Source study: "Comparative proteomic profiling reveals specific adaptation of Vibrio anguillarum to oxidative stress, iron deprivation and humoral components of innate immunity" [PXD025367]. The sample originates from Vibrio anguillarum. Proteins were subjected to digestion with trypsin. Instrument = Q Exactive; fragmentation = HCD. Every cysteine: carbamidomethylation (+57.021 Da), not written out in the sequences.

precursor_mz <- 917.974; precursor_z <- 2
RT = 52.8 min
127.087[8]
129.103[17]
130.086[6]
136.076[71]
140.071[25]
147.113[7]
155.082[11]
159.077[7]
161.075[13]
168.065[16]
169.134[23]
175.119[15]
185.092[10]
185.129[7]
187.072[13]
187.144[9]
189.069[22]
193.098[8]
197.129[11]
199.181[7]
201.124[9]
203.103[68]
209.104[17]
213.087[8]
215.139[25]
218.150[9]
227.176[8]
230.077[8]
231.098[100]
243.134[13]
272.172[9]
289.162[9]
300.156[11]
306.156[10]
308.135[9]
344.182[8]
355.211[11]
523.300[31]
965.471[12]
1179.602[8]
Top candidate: GMLTGPVTIVCWTFPR (90%)
PTMs: only the fixed ones; Formula: C84H131N21O21S2; Calculated monoisotopic mass: 1833.9270 Da; Matched intensity: 11%; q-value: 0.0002; Taxon: Vibrio anguillarum; Precursor neutral mass: 1833.933 Da; Order not shown by the fragments: G1-M2, L3-V7, T8-I9, V10-F14
Matched peaks:
a2+: 161.075
y1+: 175.119
b2+: 189.069
y2+: 272.172
y7+: 965.471
y9+: 1179.602